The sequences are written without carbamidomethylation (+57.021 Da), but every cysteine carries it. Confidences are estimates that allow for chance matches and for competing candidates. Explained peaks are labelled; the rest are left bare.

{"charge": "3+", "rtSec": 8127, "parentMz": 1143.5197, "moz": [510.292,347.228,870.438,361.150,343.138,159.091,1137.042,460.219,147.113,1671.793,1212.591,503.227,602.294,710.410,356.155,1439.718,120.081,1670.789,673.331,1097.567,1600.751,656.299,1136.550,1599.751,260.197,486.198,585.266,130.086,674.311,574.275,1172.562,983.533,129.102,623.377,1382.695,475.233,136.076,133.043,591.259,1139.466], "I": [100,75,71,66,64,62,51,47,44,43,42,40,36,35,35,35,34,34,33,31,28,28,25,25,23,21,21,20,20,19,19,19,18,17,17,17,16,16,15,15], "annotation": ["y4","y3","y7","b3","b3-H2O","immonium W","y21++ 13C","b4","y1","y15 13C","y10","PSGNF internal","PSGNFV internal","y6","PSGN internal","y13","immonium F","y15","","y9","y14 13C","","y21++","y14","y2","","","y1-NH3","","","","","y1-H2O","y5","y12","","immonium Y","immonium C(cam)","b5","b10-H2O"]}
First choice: SSWVMTCAYAPSGNFVACGGLDNICSIYSLK
Match confidence: 0.99
PTMs: only the fixed ones
Precursor error: +0.8 ppm
Protein: Guanine nucleotide-binding protein G(I)/G(S)/G(T) subunit beta-2 (Gnb2, P62880)
Residues: 97-127
Residues the ladder does not order: S1-W3, T6-A10, P11-V16, G20-L21, N23-I24

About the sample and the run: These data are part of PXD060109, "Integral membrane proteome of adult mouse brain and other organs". Taxon: Mus musculus. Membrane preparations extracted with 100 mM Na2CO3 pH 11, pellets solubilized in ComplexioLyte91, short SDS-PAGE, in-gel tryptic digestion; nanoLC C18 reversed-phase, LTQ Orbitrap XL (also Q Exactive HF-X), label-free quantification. The sample: genotype: wild type; material: lung; extract: integral membrane fraction (carbonate-extracted); time: adult. Proteins were digested with trypsin.